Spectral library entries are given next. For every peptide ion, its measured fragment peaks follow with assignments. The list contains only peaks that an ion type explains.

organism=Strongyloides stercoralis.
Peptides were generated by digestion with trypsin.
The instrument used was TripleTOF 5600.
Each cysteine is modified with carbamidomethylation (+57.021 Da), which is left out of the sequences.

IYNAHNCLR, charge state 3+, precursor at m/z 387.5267
110.071[84] <imm. H>
136.075[181] <imm. Y>
158.094[43] <y1-NH3>
175.119[129] <y1>
249.158[158] <a2>
277.155[51] <b2>
288.205[58] <y2>
349.149[42] <internal YNA>
448.238[64] <y3>
486.209[35] <internal YNAH>
562.284[304] <y4>
682.307[42] <y5-NH3>
699.341[176] <y5>
770.370[158] <y6>
867.402[61] <y7-NH3>
884.419[422] <y7>
1030.440[49] <y8-NH3>
1047.480[999] <y8>
Conf.: 99%

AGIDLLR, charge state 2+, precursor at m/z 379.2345
101.071[15] <a2>
129.064[38] <b2>
158.093[16] <y1-NH3>
171.114[19] <internal GI>
175.119[74] <y1>
199.180[21] <internal LL-CO>
227.173[15] <internal LL>
242.154[26] <b3>
271.177[52] <y2-NH3>
288.202[121] <y2>
357.172[33] <b4>
401.293[235] <y3>
470.255[14] <b5>
498.302[10] <y4-H2O>
499.283[26] <y4-NH3>
516.315[999] <y4>
583.350[12] <b6>
629.397[233] <y5>
668.414[29] <y6-H2O>
686.423[24] <y6>
Conf.: 99%

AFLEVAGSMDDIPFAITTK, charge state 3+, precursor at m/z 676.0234
120.079[191] <imm. F>
147.110[101] <y1>
191.117[135] <a2>
219.117[281] <b2>
248.159[142] <y2>
316.167[352] <internal PFA>
332.195[189] <b3>
342.202[107] <internal LEV>
349.210[336] <y3>
433.243[80] <a4>
443.235[118] <b4-H2O>
461.236[235] <b4>
462.289[144] <y4>
532.314[89] <a5>
533.332[478] <y5>
560.306[189] <b5>
631.332[254] <b6>
680.402[445] <y6>
757.399[152] <b8-H2O>
777.454[999] <y7>
888.434[171] <b9-H2O>
1005.570[233] <y9>
1021.479[125] <b10>
1120.589[242] <y10>
1136.485[383] <b11>
1249.555[89] <b12>
1395.674[80] <y13>
Conf.: 90%